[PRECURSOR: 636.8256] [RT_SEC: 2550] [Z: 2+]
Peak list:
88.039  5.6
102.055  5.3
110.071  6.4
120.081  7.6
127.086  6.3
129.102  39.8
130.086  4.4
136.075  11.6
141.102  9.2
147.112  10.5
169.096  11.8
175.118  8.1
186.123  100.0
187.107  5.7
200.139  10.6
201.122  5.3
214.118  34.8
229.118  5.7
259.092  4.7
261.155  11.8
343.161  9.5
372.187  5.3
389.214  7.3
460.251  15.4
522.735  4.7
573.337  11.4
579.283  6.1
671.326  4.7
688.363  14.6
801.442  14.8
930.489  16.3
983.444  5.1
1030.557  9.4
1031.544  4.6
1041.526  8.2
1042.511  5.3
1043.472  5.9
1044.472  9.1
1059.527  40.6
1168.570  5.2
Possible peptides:
1. NVEELDLAQNK | 0.99
PTMs: none
Formula: C53H89N15O21
Monoisotopic mass: 1271.6357 Da
Mass error: +0.7 ppm
Bond coverage: 9 of 10
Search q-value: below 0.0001
Protein: Ubiquitin-like domain-containing protein (A0A7M7T9E3)
Protein positions: 87-97
Species: Nasonia vitripennis
Observed mass: 1271.637 Da
Fragment assignments: imm(D) (88.039) | imm(E) (102.055) | y1-18 (129.102) | y1-17 (130.086) | y1 (147.112) | a2 (186.123) | int. VE-28 (201.122) | b2 (214.118) | int. VE (229.118) | int. EE (259.092) | y2 (261.155) | b3 (343.161) | y3-17 (372.187) | y3 (389.214) | y4 (460.251) | y5 (573.337) | y6-17 (671.326) | y6 (688.363) | y7 (801.442) | y8 (930.489) | y9-18 (1041.526) | y9-17 (1042.511) | y9 (1059.527)

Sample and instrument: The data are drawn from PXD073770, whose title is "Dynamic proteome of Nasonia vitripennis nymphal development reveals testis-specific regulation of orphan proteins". Sample organism: Nasonia vitripennis. The proteins underwent trypsin digestion. Instrument of acquisition: Q Exactive HF.